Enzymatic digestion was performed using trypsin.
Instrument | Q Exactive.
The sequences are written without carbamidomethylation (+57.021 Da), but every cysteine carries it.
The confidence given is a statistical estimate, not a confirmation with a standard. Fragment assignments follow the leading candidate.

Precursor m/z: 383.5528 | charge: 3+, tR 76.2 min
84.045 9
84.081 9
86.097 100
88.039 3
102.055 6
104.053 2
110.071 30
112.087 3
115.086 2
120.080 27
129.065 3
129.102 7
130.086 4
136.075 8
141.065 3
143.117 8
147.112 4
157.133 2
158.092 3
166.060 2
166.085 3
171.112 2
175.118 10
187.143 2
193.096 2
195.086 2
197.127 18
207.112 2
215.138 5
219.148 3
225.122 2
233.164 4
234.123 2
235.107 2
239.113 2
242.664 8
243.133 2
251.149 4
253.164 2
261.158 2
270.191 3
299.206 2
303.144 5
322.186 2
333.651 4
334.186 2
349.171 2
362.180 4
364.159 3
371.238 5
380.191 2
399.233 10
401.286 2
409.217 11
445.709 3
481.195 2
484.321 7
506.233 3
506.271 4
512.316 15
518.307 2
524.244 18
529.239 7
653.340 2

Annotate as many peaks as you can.
- 86.097: imm L/I
- 120.080: imm F
- 524.244: y4+
- 512.316: b4+
- 409.217: y3+
- 399.233: b3+
- 175.118: y1+
- 84.045: imm E-H2O
- 484.321: a4+
- 102.055: imm E
- 215.138: EI-CO internal
- 371.238: a3+
- 88.039: imm D
- 112.087: imm R-NH3
- 158.092: y1-NH3+
- 270.191: b2+
- 506.233: y4-H2O+
- 253.164: b2-NH3+
- 322.186: y2+
- 207.112: SF-CO internal
- 225.122: EI-H2O internal
- 243.133: EI internal
- 235.107: SF internal

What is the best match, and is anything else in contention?
LREIIDSFR (prob. 0.99)